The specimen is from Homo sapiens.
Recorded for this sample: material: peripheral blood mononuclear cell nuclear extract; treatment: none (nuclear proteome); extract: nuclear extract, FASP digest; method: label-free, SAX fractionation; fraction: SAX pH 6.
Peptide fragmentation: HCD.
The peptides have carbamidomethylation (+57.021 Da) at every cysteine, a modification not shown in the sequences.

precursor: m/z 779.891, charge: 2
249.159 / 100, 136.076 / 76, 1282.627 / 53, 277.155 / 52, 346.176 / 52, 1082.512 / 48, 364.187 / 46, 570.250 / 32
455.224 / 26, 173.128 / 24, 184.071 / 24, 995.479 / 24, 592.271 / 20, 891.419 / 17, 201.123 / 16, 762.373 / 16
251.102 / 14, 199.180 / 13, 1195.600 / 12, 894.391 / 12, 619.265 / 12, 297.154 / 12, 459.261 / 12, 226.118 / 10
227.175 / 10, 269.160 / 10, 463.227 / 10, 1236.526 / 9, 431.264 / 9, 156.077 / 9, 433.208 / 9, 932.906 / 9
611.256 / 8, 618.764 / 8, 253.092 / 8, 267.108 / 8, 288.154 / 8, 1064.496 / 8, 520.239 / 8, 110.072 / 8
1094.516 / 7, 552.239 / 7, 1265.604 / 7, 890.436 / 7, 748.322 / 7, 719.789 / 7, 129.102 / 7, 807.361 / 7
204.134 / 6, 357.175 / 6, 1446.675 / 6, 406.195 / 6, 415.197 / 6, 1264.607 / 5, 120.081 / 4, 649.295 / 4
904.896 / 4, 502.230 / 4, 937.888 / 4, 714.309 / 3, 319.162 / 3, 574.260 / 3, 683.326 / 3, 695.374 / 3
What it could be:
* IYSLSSQPIDHEGI, 0.99
PTMs: none
Observed mass: 1557.767 Da
Matched peaks: 455.224 is y4, 570.250 is y5, 995.479 is y9, 1082.512 is y10, 1195.600 is y11, 1282.627 is y12, 277.155 is b2, 364.187 is b3, 552.239 is y5-H2O, 890.436 is y8-H2O, 891.419 is y8-NH3, 1064.496 is y10-H2O, 1264.607 is y12-H2O, 1265.604 is y12-NH3, 346.176 is b3-H2O, 459.261 is b4-H2O, 762.373 is b7-NH3, 249.159 is a2, 173.128 is int SL-CO, 201.123 is int SL, 226.118 is int QP, 251.102 is int YS, 253.092 is int DH, 267.108 is int HE, 288.154 is int SLS, 463.227 is int PIDH, 592.271 is int PIDHE, 649.295 is int PIDHEG, 110.072 is imm(H), 136.076 is imm(Y)
Apparently also in the isolation window: ILENPQSLSDPNNYHEFCR, charge 3, m/z 778.36; its peaks: 227.175 is b2, 611.256 is y4, 695.374 is b6, 748.322 is y5, 1236.526 is y9